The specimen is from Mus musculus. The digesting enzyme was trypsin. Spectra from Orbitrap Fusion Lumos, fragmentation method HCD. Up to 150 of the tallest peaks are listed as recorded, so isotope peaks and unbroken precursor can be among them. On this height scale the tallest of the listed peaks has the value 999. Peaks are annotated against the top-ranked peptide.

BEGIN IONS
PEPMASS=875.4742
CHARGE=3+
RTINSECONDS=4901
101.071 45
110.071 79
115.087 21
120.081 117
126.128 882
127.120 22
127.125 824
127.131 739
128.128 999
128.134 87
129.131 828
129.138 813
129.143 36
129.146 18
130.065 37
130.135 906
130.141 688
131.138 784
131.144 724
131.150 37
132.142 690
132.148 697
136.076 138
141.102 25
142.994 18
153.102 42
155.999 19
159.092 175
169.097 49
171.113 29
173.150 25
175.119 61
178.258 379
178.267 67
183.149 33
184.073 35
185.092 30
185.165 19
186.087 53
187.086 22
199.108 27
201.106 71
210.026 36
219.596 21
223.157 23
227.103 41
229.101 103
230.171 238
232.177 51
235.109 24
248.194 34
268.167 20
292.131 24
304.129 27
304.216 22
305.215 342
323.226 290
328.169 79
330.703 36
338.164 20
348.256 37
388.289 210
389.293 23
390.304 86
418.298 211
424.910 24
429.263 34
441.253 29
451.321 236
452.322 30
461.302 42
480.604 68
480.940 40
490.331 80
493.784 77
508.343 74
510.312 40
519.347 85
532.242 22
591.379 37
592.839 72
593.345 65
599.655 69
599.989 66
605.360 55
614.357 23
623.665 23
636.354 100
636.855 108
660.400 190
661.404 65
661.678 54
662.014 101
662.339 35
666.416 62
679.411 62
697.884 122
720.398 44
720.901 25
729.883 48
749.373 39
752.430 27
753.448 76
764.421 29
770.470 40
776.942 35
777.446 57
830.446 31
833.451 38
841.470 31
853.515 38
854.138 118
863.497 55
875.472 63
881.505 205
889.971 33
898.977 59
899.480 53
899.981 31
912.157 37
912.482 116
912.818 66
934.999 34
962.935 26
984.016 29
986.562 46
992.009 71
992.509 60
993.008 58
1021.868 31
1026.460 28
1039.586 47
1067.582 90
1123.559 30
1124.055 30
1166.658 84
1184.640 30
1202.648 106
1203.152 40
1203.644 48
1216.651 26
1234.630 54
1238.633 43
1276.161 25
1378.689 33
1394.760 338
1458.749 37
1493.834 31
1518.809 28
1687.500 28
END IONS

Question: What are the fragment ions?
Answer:
ion	m/z
y1+	451.321
y2++	304.216
y4++	429.263
y5+	986.562
y5++	493.784
y9+	1458.749
y9++	729.883
b1+	418.298
b2+	519.347
b3+	666.416
b4+	753.448
b5+	881.505
b6+	1067.582
b7+	1166.658
y9-CH4SO+	1394.760
y9-CH4SO++	697.884
y10-CH4SO+	1493.834
b5-H2O+	863.497
a1+	390.304
a5+	853.515
a6+	1039.586
parent-CH4SO+++	854.138
parent+++	875.472
imm Q	101.071
imm F	120.081
imm Y	136.076
imm W	159.092
tag ion	305.215
tag reporter	126.128
tag reporter	127.120
tag reporter	127.125
tag reporter	127.131
tag reporter	128.128
tag reporter	128.134
tag reporter	129.131
tag reporter	129.138
tag reporter	129.143
tag reporter	129.146
tag reporter	130.135
tag reporter	130.141
tag reporter	131.138
tag reporter	131.144
tag reporter	131.150
tag reporter	132.142
tag reporter	132.148
y1+ iso1	452.322

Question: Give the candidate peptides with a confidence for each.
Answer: {"[TMTpro]-ITFSQWVPLM[Oxidation]DESYRK[TMTpro]": "99%"}

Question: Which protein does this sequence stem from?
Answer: Bifunctional epoxide hydrolase 2 (Ephx2, P34914), residues 58 to 73.

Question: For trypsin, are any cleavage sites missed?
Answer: 1 altogether: after R15.

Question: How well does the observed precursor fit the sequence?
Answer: The expected m/z is 875.4728, making the error +1.6 ppm.